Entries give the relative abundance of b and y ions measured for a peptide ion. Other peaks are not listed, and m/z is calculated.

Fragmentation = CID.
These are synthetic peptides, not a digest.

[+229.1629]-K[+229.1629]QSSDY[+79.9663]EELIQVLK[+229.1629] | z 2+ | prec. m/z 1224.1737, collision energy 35
'1004.58','100' b5
'716.49','69' y4
'1732.86','53' y12
'588.43','50' y3
'489.36','45' y2
'376.28','42' y1
'715.49','39' b2
'587.43','38' b1
'1443.77','38' y9
'930.46','33' b11++
'1860.92','31' y13
'942.65','29' y6
'1200.74','27' y8
'829.57','24' y5
'866.43','23' b10++
'809.89','20' b9++
'1071.70','19' y7
'1731.86','18' b10
'980.00','14' b12++
'802.52','13' b3
'889.55','11' b4
'1505.69','11' b8
'1618.78','11' b9
'1376.65','9' b7
'1036.54','8' b13++
'688.83','7' b7++
'1859.92','6' b11
'753.35','5' b8++
'779.90','5' y10++
'1645.83','5' y11
'1247.61','4' b6
'1958.99','4' b12
'823.42','2' y11++
'1558.80','2' y10
'722.39','1' y9++

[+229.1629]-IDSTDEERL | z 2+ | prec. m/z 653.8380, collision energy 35
'762.36','100' y6
'761.39','73' b5
'546.29','61' y4
'458.28','58' b2
'417.25','50' y3
'588.29','50' b8++
'890.43','37' b6
'849.39','27' y7
'288.20','16' y2
'646.36','11' b4
'343.25','10' b1
'1019.47','9' b7
'964.42','7' y8
'545.31','3' b3
'381.69','2' y6++

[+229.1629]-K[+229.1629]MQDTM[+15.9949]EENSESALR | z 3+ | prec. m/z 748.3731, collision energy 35
'481.28','100' b4++
'1034.47','43' y9
'446.27','29' y4
'423.77','14' b3++
'531.80','14' b5++
'734.36','14' b8++
'776.39','14' y7
'1282.56','14' y11

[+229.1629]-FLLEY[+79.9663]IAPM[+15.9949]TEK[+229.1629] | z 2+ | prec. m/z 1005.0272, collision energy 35
'1159.60','100' b7
'850.45','59' y5
'975.48','54' b5
'1088.56','38' b6
'921.49','33' y6
'376.28','32' y1
'732.45','25' b4
'603.41','23' b3
'490.32','22' b2
'1519.73','19' y10
'377.24','15' b1
'1633.78','14' b11
'1277.60','12' y8
'1034.58','10' y7
'1632.82','8' y11
'606.37','7' y3
'505.32','6' y2
'1406.65','6' y9
'816.91','5' y11++
'1403.69','5' b9
'703.83','4' y9++
'753.40','4' y4
'760.37','4' y10++
'1256.65','4' b8
'639.31','1' y8++
'1504.74','1' b10

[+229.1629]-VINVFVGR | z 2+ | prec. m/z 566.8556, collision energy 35
'804.47','100' y7
'802.50','75' b5
'655.43','74' b4
'329.24','45' b1
'901.57','45' b6
'691.39','35' y6
'556.37','29' b3
'958.59','29' b7
'442.32','19' b2
'478.28','16' y4
'175.12','12' y1
'577.35','10' y5
'331.21','6' y3
'232.14','4' y2

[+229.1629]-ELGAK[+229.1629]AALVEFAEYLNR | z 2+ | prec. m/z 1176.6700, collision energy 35
'997.57','100' y16++
'912.46','64' y7
'1395.73','53' y12
'1099.69','52' b7
'1440.88','47' b10
'957.61','40' b5
'1324.69','40' y11
'1788.03','38' b13
'1212.77','37' b8
'1311.84','37' b9
'1041.50','36' y8
'565.31','33' y4
'894.52','30' b13++
'1140.57','30' y9
'1028.65','29' b6
'1253.65','29' y10
'1881.04','28' y15
'941.03','26' y15++
'1089.61','24' b16++
'976.05','22' b14++
'720.94','19' b10++
'830.00','16' b12++
'1994.13','16' y16
'1587.95','15' b11
'1752.98','15' y13
'794.48','13' b11++
'1658.99','13' b12
'656.42','11' b9++
'765.39','10' y6
'1032.59','10' b15++
'529.32','8' b3
'877.00','8' y13++
'359.21','7' b1
'472.30','7' b2
'600.36','7' b4
'606.89','7' b8++
'694.35','7' y5
'1824.02','7' y14
'1951.09','6' b14
'402.25','2' y3

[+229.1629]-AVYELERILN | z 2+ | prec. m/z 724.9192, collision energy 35
'658.89','100' b9++
'692.38','96' b4
'545.81','77' b7++
'602.35','55' b8++
'644.37','35' y5
'934.51','32' b6
'301.21','26' b1
'805.47','26' b5
'1049.56','24' y8
'400.28','23' b2
'757.46','20' y6
'1148.63','19' y9
'515.33','18' y4
'563.34','15' b3
'886.50','9' y7
'1203.69','5' b8
'359.23','4' y3
'574.82','4' y9++
'246.14','3' y2
'525.28','3' y8++
'1090.61','3' b7
'1316.78','3' b9
'322.69','1' y5++

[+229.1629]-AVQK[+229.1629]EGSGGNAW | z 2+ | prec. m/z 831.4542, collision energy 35
'693.89','100' b10++
'729.41','70' b11++
'1014.63','7' b5
'579.85','6' b7++
'636.87','6' b9++
'301.21','5' b1
'1134.57','5' y9
'1262.63','5' y10
'1361.70','5' y11
'400.28','4' b2
'528.33','4' b3
'536.33','4' b6++
'608.36','4' b8++
'885.59','4' b4
'1071.66','2' b6
'1158.69','2' b7
'648.27','1' y7
'777.32','1' y8

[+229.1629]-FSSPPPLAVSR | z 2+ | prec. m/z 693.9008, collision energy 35
'836.50','100' y8
'551.30','58' b3
'1010.56','52' y10
'464.27','31' b2
'923.53','29' y9
'377.24','23' b1
'1026.58','13' b8
'739.45','12' y7
'1212.68','9' b10
'955.55','7' b7
'1125.65','7' b9
'642.39','5' y6
'505.79','4' y10++
'361.22','2' y3
'418.75','2' y8++
'432.26','2' y4
'545.34','1' y5
'648.36','1' b4

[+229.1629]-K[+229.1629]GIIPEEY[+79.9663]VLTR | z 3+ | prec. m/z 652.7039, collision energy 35
'435.81','100' b4++
'379.27','73' b3++
'1086.49','59' y8
'543.75','31' y8++
'870.62','26' b4
'784.43','22' b9++
'322.73','18' b2++
'734.90','17' b8++
'840.97','14' b10++
'548.86','13' b6++
'757.53','12' b3
'613.38','11' b7++
'860.39','10' y6
'891.50','9' b11++
'731.35','7' y5
'600.29','6' y9++
'644.45','5' b2
'1199.57','5' y9
'276.17','3' y2
'294.22','3' b1++
'366.18','3' y5++
'484.34','3' b5++
'587.43','3' b1
'989.43','3' y7
'389.25','2' y3
'488.32','2' y4
'495.22','2' y7++
'430.70','1' y6++
'685.34','1' y11++
'1369.68','1' y11

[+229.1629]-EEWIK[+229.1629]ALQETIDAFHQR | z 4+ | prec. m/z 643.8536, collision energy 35
'773.37','100' y6
'664.90','86' b7++
'608.36','85' b6++
'572.84','67' b5++
'587.30','49' y4
'622.80','44' y10++
'728.93','43' b8++
'958.03','43' b12++
'793.45','39' b9++
'440.24','38' y3
'843.98','34' b10++
'658.34','32' y5
'993.55','25' b13++
'886.45','24' y7
'800.10','19' b16+++
'443.73','17' y7++
'494.25','17' y8++
'329.67','14' y5++
'387.19','14' y6++
'674.33','14' b3
'900.52','13' b11++
'987.50','12' y8
'303.18','11' y2
'488.26','10' b2
'1067.09','10' b14++
'558.78','8' y9++
'633.69','8' y14+++
'220.62','6' y3++
'294.16','6' y4++
'714.87','6' y12++
'757.41','6' b15+++
'1116.54','6' y9
'596.00','5' y13+++
'695.72','5' y15+++
'258.46','4' y6+++
'359.21','4' b1
'787.42','4' b4
'1244.60','3' y10
'679.35','2' y11++
'738.73','2' y16+++
'893.49','2' y13++
'950.04','2' y14++
'372.85','1' y9+++
'476.91','1' y12+++

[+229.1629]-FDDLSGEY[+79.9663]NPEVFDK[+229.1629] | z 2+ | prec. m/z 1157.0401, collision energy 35
'607.29','100' b3
'963.53','64' y6
'376.28','61' y1
'1077.58','52' y7
'1350.55','47' b9
'1937.80','47' b14
'492.27','41' b2
'1706.79','38' y12
'638.37','37' y3
'807.41','35' b5
'993.47','33' b7
'737.44','31' y4
'1506.67','30' y10
'720.38','29' b4
'1593.70','25' y11
'1821.81','25' y13
'1576.64','24' b11
'1320.61','23' y8
'1675.71','23' b12
'1822.78','21' b13
'491.30','18' y2
'1236.50','16' b8
'864.43','15' b6
'377.24','14' b1
'866.48','9' y5
'1936.84','9' y14
'968.92','7' y14++
'1449.65','6' y9
'1447.60','4' b10
'539.29','3' y7++
'797.36','3' y11++
'853.90','3' y12++
'660.81','2' y8++
'725.33','2' y9++

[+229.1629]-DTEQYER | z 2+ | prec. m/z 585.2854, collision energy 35
'575.29','100' b3
'995.45','88' b6
'703.35','55' b4
'825.37','54' y6
'866.41','42' b5
'595.28','37' y4
'345.20','36' b1
'175.12','20' y1
'724.33','9' y5
'467.22','7' y3
'446.24','6' b2
'304.16','4' y2
'362.67','3' y5++
'413.19','1' y6++